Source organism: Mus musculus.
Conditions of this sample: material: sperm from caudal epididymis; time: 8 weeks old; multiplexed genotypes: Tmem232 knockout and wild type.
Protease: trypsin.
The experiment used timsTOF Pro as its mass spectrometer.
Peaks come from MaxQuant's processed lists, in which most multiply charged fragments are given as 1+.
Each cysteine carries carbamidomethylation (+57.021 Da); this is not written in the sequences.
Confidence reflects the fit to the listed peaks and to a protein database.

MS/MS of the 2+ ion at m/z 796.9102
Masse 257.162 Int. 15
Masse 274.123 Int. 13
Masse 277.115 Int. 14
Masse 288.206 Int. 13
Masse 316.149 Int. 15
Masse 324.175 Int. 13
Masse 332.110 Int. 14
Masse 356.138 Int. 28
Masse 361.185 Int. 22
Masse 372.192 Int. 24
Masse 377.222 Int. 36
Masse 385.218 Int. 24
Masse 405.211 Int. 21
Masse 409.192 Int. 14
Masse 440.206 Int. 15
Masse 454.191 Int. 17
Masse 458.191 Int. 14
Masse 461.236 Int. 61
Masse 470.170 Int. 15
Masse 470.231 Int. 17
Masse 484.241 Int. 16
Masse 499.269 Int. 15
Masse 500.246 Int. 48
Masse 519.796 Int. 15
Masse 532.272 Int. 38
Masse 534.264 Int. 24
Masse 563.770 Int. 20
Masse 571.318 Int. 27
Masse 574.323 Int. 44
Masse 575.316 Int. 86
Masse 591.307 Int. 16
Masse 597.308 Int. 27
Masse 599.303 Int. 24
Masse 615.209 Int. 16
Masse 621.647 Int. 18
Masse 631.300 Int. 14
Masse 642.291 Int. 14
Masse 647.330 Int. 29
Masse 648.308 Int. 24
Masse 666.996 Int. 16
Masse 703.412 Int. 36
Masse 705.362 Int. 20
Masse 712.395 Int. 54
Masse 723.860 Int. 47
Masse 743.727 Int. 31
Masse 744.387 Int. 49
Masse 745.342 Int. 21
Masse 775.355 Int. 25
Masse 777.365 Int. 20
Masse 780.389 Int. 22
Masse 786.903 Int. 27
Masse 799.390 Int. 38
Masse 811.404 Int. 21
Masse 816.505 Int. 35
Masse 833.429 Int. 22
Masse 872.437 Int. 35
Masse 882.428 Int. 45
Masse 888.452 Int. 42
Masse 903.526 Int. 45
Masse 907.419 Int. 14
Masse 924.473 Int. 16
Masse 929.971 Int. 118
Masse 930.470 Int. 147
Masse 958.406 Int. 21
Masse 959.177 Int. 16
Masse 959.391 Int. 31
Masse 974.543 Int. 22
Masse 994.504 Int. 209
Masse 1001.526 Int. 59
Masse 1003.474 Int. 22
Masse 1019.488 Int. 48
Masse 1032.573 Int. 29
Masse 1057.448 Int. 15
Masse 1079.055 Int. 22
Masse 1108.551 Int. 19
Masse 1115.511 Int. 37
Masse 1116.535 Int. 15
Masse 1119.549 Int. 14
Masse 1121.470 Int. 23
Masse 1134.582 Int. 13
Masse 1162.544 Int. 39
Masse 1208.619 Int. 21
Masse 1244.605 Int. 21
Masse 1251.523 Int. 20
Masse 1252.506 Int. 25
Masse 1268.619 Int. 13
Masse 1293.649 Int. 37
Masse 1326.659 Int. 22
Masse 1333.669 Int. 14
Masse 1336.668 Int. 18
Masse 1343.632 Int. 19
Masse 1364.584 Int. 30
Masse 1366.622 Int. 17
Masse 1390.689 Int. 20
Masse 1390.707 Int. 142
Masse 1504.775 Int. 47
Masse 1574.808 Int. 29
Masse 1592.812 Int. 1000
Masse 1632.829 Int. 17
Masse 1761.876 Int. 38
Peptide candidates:
#1 KQQDVLCFLEANK (firm)
Modified residues: only the fixed ones
Molecular formula: C69H113N19O22S
Monoisotopic mass: 1591.8028 Da
Precursor mass error: +1.9 ppm
Intensity explained: 42%
Bonds covered: 9 of 12
From protein: Adapter Sh3bgrl (Sh3bgrl, Q9JJU8)
Location: 19-31
Precursor neutral mass: 1591.806 Da
Order not shown by the fragments: K1-Q2, E10-N12
Explained peaks: 461.236: y4+ | 574.323: y5+ | 994.504: y8+ | 1208.619: y10+ | 1336.668: y11+ | 257.162: b2+ | 385.218: b3+ | 500.246: b4+ | 599.303: b5+ | 712.395: b6+ | 872.437: b7+ | 1019.488: b8+ | 723.860: b12++ | 1244.605: b10-NH3+ | 571.318: a5+ | 1592.812: precursor+